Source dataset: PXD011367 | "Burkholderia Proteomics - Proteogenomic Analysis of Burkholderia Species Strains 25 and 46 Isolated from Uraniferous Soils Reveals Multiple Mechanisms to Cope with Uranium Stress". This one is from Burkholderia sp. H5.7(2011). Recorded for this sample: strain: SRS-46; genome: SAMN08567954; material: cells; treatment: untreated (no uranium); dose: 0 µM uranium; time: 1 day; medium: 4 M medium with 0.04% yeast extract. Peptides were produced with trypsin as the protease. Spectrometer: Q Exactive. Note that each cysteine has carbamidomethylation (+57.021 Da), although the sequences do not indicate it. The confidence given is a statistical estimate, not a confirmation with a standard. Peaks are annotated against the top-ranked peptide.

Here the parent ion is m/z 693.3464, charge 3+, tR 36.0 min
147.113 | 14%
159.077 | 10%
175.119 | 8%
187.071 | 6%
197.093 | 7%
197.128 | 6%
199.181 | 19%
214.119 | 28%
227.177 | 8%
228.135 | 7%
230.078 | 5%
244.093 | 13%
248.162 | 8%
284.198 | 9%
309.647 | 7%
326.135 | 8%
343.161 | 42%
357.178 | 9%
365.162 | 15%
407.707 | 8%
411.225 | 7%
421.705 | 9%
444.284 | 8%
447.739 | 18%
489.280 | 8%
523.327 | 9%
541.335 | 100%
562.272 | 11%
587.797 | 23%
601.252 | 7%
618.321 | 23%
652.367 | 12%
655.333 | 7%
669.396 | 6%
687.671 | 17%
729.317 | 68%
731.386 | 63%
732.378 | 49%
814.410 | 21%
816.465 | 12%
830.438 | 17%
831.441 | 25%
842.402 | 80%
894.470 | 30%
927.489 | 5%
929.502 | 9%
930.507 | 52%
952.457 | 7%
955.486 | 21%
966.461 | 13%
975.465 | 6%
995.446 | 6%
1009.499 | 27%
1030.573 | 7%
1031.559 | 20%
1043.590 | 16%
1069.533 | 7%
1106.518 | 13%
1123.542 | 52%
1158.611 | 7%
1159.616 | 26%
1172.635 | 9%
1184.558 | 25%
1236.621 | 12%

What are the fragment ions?
y1+ +K 147.113; y4+ +RGE 489.280; y5+ +E 618.321; y7+ +YL 894.470; y7++ 447.739; y8+ +D 1009.499; y9+ +N 1123.542; y9++ 562.272; y10+ +L 1236.621; b2+ +DA 187.071; b6+ 729.317; b6++ 365.162; b7+ +I 842.402; b7++ 421.705; b8+ +L 955.486; b9+ +N 1069.533; b10+ +D 1184.558; b16++ 966.461; y9-NH3+ 1106.518; a2+ 159.077; a7+ 814.410; a8+ 927.489; parent-NH3+++ 687.671; int. IL-CO 199.181; int. IL 227.177; int. LN 228.135; int. ND 230.078

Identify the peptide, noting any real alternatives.
DAEREQILNDYLERGEK
Match confidence: very high
Likely co-fragmented peptide: VNEINFQPPVTK (2+), giving b2+ 214.119; y2+ 248.162; b3+ 343.161; y4+ 444.284; y5+ 541.335; y6+ 669.396; y7+ 816.465; y8+ 930.507; y9+ 1043.590; y10+ 1172.635